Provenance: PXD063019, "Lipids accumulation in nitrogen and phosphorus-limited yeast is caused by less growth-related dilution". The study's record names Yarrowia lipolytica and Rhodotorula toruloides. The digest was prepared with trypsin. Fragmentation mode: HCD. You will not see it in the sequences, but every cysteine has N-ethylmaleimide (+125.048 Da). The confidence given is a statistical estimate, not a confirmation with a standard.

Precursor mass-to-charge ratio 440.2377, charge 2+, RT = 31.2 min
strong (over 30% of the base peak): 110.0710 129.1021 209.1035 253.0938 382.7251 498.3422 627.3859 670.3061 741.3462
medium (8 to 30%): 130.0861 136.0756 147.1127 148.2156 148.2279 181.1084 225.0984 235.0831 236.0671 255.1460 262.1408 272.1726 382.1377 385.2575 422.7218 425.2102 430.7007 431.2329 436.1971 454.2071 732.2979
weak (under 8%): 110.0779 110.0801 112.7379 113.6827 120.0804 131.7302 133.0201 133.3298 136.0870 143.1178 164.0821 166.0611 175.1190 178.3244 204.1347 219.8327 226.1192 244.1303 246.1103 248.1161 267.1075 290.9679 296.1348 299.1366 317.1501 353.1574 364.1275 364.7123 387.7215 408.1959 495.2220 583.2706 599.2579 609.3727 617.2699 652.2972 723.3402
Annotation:
ion	m/z
imm. H	110.0710
y1	175.1190
a2	225.0984
b2-H2O	235.0831
b4^2	248.1161
b2	253.0938
y2-NH3	255.1460
int HE	267.1075
y2	272.1726
b3-H2O	364.1275
b3	382.1377
y6^2	382.7251
y3	385.2575
precursor-H2O^2	431.2329
b4	495.2220
y4	498.3422
y5-H2O	609.3727
y5	627.3859
Rank 1: DHELIPR - 99%
Modifications: none; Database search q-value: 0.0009; Measured neutral mass: 878.461 Da; Order not shown by the fragments: none